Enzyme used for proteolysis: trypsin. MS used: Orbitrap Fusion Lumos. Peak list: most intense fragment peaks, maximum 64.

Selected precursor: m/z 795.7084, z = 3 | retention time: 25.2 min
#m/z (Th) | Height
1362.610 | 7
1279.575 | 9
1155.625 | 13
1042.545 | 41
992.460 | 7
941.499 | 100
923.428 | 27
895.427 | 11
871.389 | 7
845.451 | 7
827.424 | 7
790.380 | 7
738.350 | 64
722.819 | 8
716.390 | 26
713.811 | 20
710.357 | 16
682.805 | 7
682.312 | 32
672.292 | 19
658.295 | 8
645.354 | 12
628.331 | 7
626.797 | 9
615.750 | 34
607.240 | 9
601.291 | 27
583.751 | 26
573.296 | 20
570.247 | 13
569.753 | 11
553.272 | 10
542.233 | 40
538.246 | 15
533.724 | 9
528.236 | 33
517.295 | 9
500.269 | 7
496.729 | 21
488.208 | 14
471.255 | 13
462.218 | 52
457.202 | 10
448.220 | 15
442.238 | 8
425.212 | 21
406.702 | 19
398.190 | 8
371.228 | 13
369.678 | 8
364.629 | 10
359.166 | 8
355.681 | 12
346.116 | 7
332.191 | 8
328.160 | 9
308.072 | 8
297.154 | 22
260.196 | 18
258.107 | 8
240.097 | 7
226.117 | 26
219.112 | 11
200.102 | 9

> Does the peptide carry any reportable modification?
Yes. Modification(s): carbamidomethylation on C9 and oxidation on M10.

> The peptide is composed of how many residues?
Residues: 20.

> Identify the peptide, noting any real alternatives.
SDRELHGQC(cam)M(ox)ITPQAQQEIK
Assignment confidence: confident
Close rivals: -

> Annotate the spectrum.
mz,ion
200.102,int. QA
226.117,int. PQ
240.097,int. QE-H2O
258.107,int. QE
260.196,y2
297.154,int. PQA
308.072,int. C(cam)M(ox)
328.160,int. QAQ
346.116,int. GQC(cam)
359.166,b3
369.678,b6²⁺
371.228,y3-H2O
398.190,b7²⁺
425.212,int. PQAQ
457.202,int. AQQE
462.218,b8²⁺
471.255,y8²⁺
488.208,b4
500.269,y4-NH3
517.295,y4
533.724,b9-NH3²⁺
542.233,b9²⁺
553.272,int. PQAQQ
573.296,a5
601.291,b5
607.240,b10-NH3²⁺
615.750,b10²⁺
628.331,y5-NH3
645.354,y5
672.292,b11²⁺
682.312,int. PQAQQE
710.357,a6
713.811,b12-H2O²⁺
716.390,y6
722.819,b12²⁺
738.350,b6
827.424,y7-NH3
923.428,b8
941.499,y8
1042.545,y9
1155.625,y10
1279.575,b11-CH4SO

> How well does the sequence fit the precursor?
By calculation the m/z is 795.7144, which means an error of -7.5 ppm.

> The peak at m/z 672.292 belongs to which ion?
m/z 672.292 represents b11²⁺, namely the first 11 residues (SDRELHGQCMI), charge 2+.

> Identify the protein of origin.
Aconitase (Fjoh_1951, A5FII7), residues 199 to 218.